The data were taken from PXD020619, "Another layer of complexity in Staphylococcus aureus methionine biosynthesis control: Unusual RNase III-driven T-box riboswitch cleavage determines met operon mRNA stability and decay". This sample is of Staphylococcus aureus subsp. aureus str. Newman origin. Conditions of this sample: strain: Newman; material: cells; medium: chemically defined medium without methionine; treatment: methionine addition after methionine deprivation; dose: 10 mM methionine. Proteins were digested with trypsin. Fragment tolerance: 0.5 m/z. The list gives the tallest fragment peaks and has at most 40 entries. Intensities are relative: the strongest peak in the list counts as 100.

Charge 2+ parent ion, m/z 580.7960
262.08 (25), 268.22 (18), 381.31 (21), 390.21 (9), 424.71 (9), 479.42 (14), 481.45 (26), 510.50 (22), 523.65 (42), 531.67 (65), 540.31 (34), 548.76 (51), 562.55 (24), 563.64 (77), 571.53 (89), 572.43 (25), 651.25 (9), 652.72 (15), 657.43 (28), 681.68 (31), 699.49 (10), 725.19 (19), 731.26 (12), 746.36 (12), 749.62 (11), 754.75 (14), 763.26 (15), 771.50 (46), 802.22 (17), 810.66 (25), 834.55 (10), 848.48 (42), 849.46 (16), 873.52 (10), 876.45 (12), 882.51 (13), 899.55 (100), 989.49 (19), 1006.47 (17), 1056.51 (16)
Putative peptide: NM(+15.99)QNFELLK(+8.01) - near certain, 99%
Modifications: oxidation on M2 and a heavy SILAC label on K9
Calculated mass: 1159.5787 Da
Mass error: -1.1 ppm
Explained intensity: 45%
Bond coverage: 8 of 8
Species: Staphylococcus aureus
Residues the ladder does not order: none
Peak identities: b(2) at 262.08; y(2) at 268.22; y(3) at 381.31; b(3) at 390.21; y(4) at 510.50; y(8)^2 at 523.65; precursor-H2O^2 at 571.53; b(5) at 651.25; y(5) at 657.43; b(6)-NH3 at 763.26; y(6) at 771.50; b(7)-NH3 at 876.45; y(7)-NH3 at 882.51; y(7) at 899.55; b(8)-NH3 at 989.49; b(8) at 1006.47